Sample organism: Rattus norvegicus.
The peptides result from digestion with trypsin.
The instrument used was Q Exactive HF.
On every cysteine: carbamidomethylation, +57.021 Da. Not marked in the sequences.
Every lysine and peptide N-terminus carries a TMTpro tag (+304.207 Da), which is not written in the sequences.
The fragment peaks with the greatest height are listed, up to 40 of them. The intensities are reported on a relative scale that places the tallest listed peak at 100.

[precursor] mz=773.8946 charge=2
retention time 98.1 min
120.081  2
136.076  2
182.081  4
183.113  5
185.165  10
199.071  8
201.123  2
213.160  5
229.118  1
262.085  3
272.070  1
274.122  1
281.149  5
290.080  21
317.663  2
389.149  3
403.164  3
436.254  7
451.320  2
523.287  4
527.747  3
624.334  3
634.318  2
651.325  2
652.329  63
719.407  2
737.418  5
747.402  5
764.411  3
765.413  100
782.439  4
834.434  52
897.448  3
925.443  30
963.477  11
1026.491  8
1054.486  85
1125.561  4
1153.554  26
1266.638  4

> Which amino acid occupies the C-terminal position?
The residue is tyrosine (Y).

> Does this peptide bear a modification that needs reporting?
No, none to report.

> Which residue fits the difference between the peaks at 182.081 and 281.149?
The observed gap, 99.068, agrees with the residue mass of valine (V), 99.068.

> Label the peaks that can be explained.
b4 = 765.41 | b6 = 1054.49 | b3 = 652.33 | b5 = 925.44 | b7 = 1153.55 | internal CE = 290.08 | internal VL-CO = 185.17 | a6 = 1026.49 | b1 = 436.25 | internal VL = 213.16 | y2 = 281.15 | b4-H2O = 747.40 | a4 = 737.42 | y1 = 182.08 | b2 = 523.29 | a7 = 1125.56 | b8 = 1266.64 | internal CEV = 389.15 | internal EIC = 403.16 | a3 = 624.33 | internal CE-CO = 262.09 | a5 = 897.45 | immonium Y = 136.08 | b3-H2O = 634.32 | internal EV-CO = 201.12 | internal EV = 229.12 | internal IC = 274.12 | internal CE-H2O = 272.07

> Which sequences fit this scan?
MSEICEVLVY (prob. 99%)

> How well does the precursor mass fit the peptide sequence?
Against the calculated m/z of 773.8944, the error is +0.2 ppm.

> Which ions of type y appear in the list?
y1 and y2.

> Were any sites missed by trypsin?
It has none.

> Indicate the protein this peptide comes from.
NADH dehydrogenase [ubiquinone] 1 alpha subcomplex subunit 10, mitochondrial (Ndufa10, Q561S0), residues 249 to 258; the same sequence is also encoded elsewhere (other genes: 1).